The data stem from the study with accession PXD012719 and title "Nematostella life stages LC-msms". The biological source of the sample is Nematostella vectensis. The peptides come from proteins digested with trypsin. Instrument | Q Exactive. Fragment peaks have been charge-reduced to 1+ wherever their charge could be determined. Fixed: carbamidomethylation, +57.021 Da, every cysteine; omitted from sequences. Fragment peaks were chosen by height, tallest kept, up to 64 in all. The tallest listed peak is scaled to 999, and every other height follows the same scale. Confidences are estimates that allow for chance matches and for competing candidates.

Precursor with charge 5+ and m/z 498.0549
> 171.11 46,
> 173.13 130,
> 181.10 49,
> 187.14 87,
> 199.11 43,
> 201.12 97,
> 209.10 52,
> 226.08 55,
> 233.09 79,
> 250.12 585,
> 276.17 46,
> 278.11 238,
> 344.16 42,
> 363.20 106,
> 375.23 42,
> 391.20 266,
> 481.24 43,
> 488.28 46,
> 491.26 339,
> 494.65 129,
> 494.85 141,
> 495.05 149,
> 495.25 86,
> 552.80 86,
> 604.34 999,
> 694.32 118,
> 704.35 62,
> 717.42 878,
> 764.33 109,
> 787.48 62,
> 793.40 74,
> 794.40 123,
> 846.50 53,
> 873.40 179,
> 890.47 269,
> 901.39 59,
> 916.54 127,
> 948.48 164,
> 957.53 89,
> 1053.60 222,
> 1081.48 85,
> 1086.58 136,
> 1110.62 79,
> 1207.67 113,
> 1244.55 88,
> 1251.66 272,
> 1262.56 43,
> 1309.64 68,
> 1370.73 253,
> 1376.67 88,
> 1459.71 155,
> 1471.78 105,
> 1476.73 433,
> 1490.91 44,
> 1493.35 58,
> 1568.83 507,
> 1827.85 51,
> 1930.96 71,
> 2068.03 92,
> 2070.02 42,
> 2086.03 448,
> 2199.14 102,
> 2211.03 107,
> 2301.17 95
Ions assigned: 916.54 (y8), 1053.60 (y9 +H), 1110.62 (y10 +G), 1207.67 (y11 +P), 604.34 (y11²⁺), 1370.73 (y12 +Y), 1471.78 (y13 +T), 1568.83 (y14 +P), 2086.03 (y18), 2199.14 (y19 +I), 1930.96 (y17-H2O), 2068.03 (y18-H2O), 764.33 (b6-NH3), 901.39 (b7-NH3), 1262.56 (b10-NH3), 494.65 (parent-NH3⁵⁺), 494.85 (parent-NH3⁵⁺ 13C), 495.05 (parent-NH3⁵⁺ 13C2), 495.25 (parent-NH3⁵⁺ 13C3)
Likeliest peptide: WTIHQDHPTYPGHARPFANIK
Confidence: 0.90
Modified residues: none
Theoretical neutral mass: 2485.2403 Da
Mass error: -0.9 ppm
Explained intensity: 38%
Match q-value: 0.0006
Neutral mass: 2485.238 Da
Residues whose order the peaks leave open: W1-T2, H4-H7, A14-K21